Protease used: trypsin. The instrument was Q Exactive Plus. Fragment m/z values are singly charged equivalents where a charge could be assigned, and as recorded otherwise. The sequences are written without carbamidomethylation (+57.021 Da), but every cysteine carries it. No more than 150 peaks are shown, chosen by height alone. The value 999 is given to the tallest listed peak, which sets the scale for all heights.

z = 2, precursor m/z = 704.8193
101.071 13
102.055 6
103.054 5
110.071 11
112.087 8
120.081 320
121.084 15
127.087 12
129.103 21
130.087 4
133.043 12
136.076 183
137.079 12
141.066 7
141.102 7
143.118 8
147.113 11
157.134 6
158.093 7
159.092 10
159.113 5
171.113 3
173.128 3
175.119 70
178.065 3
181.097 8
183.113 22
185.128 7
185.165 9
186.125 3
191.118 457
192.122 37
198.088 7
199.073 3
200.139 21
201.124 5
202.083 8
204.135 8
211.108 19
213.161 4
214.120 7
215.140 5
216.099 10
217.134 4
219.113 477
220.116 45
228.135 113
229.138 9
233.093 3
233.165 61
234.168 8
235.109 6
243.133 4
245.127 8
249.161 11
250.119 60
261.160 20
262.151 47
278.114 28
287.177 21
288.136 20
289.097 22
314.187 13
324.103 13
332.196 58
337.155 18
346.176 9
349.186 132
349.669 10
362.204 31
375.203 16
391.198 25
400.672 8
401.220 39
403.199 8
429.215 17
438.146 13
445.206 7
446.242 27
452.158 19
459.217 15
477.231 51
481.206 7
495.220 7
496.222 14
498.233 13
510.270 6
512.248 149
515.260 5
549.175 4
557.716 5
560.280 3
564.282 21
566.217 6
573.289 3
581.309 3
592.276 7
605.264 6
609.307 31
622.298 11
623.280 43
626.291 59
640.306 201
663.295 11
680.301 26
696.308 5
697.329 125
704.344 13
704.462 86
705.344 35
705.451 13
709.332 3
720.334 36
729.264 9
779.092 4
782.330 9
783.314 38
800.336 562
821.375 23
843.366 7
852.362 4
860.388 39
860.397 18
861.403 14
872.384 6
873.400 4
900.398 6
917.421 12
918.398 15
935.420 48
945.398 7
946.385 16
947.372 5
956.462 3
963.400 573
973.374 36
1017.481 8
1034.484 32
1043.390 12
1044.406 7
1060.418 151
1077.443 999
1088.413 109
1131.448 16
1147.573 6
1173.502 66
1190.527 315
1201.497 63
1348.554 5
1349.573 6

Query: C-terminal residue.
Arginine, written R.

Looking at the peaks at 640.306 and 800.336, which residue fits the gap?
Taking the difference yields 160.030, in agreement with cysteine (C) with carbamidomethylation, residue mass 160.031.

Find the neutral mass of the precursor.
1407.624 Da, from (m/z − 1.00728) × 2.

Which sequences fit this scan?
{"AFINYCQYSSR": "confident, 99%"}

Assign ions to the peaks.
175.119 is y1, 262.151 is y2, 349.186 is y3, 512.248 is y4, 640.306 is y5, 800.336 is y6, 400.672 is y6++, 963.400 is y7, 1077.443 is y8, 1190.527 is y9, 219.113 is b2, 332.196 is b3, 446.242 is b4, 609.307 is b5, 158.093 is y1-NH3, 245.127 is y2-NH3, 495.220 is y4-NH3, 622.298 is y5-H2O, 623.280 is y5-NH3, 782.330 is y6-H2O, 783.314 is y6-NH3, 945.398 is y7-H2O, 1060.418 is y8-NH3, 1173.502 is y9-NH3, 314.187 is b3-H2O, 429.215 is b4-NH3, 592.276 is b5-NH3, 191.118 is a2, 581.309 is a5, 696.308 is precursor-NH3++, 200.139 is int IN-CO, 228.135 is int IN, 233.165 is int FI-CO, 250.119 is int NY-CO, 261.160 is int FI, 278.114 is int NY, 289.097 is int CQ, 324.103 is int YC, 375.203 is int FIN, 391.198 is int INY, 438.146 is int NYC, 452.158 is int YCQ, 101.071 is imm. Q, 112.087 is imm. R-NH3, 120.081 is imm. F, 133.043 is imm. C(cam), 136.076 is imm. Y, 121.084 is imm. F iso1, 137.079 is imm. Y iso1, 192.122 is a2 iso1, 220.116 is b2 iso1, 229.138 is int IN iso1, 234.168 is int FI-CO iso1

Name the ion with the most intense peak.
m/z 1077.443: y8, the last 8 residues (NYCQYSSR), charge 1+.

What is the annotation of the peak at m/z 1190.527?
Ion: y9. m/z: 1190.527. Corresponds to the last 9 residues (INYCQYSSR), charge 1+.

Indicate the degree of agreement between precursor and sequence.
The deviation from the calculated m/z of 704.8193 is -0.1 ppm.

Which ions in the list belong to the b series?
b2, b3, b4 and b5.